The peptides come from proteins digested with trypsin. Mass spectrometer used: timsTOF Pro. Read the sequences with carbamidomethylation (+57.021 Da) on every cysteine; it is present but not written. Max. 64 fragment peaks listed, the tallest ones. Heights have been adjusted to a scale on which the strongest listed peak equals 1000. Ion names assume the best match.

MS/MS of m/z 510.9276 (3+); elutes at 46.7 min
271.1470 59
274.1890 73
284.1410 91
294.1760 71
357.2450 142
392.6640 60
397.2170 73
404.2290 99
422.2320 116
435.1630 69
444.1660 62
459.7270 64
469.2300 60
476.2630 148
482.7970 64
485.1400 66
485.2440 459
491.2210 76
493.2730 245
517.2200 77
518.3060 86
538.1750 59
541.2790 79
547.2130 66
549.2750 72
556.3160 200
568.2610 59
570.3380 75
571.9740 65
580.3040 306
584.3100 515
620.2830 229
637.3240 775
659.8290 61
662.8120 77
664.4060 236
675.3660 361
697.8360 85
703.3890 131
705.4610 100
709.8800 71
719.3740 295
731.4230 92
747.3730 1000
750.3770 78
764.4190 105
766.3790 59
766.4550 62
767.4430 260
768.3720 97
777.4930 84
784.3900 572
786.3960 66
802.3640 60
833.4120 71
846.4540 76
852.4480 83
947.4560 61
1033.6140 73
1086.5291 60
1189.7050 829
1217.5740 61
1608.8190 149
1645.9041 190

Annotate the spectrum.
y2 +FK: 294.1760
y3 +Q: 422.2320
y4 +A: 493.2730
y5 +S: 580.3040
y6 +G: 637.3240
y7 +F: 784.3900
y8 +Y: 947.4560
b2 +NR: 271.1470
b4 +VD: 485.2440
b5 +V: 584.3100
b6 +Y: 747.3730
y3-H2O: 404.2290
y7-H2O: 766.3790
b5-NH3++: 284.1410
a5: 556.3160
a6: 719.3740

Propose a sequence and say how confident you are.
NRVDVYFGSAQFK [very high]

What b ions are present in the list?
b2, b4, b5 and b6.